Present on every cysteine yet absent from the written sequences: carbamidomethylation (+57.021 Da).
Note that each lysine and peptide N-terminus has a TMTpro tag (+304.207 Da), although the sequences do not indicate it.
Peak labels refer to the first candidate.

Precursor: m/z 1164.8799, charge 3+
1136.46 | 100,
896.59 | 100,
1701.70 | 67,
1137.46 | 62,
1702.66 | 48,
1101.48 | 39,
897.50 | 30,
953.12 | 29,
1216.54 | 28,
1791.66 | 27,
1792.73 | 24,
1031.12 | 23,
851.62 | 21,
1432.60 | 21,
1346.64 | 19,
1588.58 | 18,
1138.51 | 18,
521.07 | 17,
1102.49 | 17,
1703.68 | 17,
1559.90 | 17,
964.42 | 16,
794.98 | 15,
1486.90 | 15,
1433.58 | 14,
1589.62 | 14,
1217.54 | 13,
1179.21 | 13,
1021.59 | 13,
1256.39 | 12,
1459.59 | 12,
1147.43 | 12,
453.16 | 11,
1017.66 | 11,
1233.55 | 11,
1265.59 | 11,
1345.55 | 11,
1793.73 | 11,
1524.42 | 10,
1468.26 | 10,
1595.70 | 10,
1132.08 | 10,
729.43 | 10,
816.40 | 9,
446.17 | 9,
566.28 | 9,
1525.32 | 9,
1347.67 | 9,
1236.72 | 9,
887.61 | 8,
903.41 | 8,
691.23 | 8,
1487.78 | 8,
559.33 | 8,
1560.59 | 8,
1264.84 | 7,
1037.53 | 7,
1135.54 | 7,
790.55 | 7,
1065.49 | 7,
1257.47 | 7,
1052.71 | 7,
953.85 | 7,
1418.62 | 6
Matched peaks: 446.17 = y(4), 559.33 = y(5) +L, 729.43 = y(7) +GL, 816.40 = y(8) +S, 903.41 = y(9) +S, 1101.48 = y(11) +PT, 1216.54 = y(12) +D, 1345.55 = y(13) +E, 1432.60 = y(14) +S, 790.55 = y(15)^2 +F, 1791.66 = y(17) +PD, 896.59 = y(17)^2, 953.12 = y(18)^2 +L, 1017.66 = y(19)^2 +E, 1179.21 = y(22)^2 +PPE, 1236.72 = y(23)^2 +D, 1264.84 = y(24)^2 +G, 1346.64 = y(25)^2 +Y, 964.42 = b(5), 1136.46 = b(7) +GD, 1233.55 = b(8) +P, 1459.59 = b(10) +PE, 1588.58 = b(11) +E, 794.98 = b(11)^2, 1701.70 = b(12) +L, 1031.12 = b(15)^2 +PDF, 1524.42 = b(25)^2, 1559.90 = b(26)^2 +A, 1595.70 = b(27)^2 +A, 1065.49 = b(16)-18^2, 1560.59 = a(11), 1102.49 = y(11) 13C, 1137.46 = b(7) 13C, 1217.54 = y(12) 13C, 1433.58 = y(14) 13C, 1589.62 = b(11) 13C, 1702.66 = b(12) 13C, 1792.73 = y(17) 13C
Rank 1: FN(deam)SFYGDPPEELPDFSEDPTSSGLLAAER
Confidence in the match: likely
Measured neutral mass: 3491.618 Da

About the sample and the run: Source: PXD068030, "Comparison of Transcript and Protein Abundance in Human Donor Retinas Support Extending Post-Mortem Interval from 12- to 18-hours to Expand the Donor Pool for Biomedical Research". The origin of the sample is Homo sapiens. Recorded for this sample: material: retina (macular punch inferior to fovea); mixed in multiplex: post-mortem interval 12 h and 18 h, 7 donors; fraction: high pH fraction 21% acetonitrile. Proteolysis: trypsin. For these measurements the instrument was Orbitrap Eclipse and fragmentation was done by CID. MS2 resolution: low (0.5 m/z tolerance).